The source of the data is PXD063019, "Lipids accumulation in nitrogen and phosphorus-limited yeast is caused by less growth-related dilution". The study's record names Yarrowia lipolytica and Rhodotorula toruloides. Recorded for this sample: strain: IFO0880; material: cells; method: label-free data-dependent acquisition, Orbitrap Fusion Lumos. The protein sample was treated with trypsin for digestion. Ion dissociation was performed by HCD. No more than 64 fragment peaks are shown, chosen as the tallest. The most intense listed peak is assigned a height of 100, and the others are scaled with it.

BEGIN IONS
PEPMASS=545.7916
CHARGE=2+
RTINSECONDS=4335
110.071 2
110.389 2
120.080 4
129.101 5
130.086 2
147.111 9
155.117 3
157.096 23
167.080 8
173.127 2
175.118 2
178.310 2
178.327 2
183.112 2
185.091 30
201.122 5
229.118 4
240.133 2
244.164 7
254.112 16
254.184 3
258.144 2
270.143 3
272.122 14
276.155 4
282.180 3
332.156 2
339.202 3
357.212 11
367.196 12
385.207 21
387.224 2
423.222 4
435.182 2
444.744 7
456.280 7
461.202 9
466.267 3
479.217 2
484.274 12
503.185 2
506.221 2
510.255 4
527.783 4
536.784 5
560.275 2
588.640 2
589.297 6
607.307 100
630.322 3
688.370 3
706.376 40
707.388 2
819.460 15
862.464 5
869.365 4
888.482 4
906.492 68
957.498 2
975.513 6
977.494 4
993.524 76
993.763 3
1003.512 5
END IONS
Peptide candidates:
1. PSSIVPSFEK	secure, 99%
Precursor mass error: -1.8 ppm | Bond coverage: 9 of 9 | Peptide ends: one end was not made by the enzyme | Residues the ladder does not order: none
Marked peaks: 120.080 is immonium F | 129.101 is y1-18 | 130.086 is y1-17 | 147.111 is y1 | 157.096 is a2 | 167.080 is b2-18 | 173.127 is int. SI-28 | 183.112 is int. SI-18 | 185.091 is b2 | 201.122 is int. SI | 254.112 is b3-18 | 258.144 is y2-18 | 272.122 is b3 | 276.155 is y2 | 357.212 is a4 | 367.196 is b4-18 | 385.207 is b4 | 387.224 is int. SSIV | 423.222 is y3 | 444.744 is y8-18^2 | 456.280 is a5 | 461.202 is int. PSFE | 466.267 is b5-18 | 484.274 is b5 | 510.255 is y4 | 536.784 is prec-18^2 | 589.297 is y5-18 | 607.307 is y5 | 688.370 is y6-18 | 706.376 is y6 | 819.460 is y7 | 888.482 is y8-18 | 906.492 is y8 | 975.513 is y9-18 | 993.524 is y9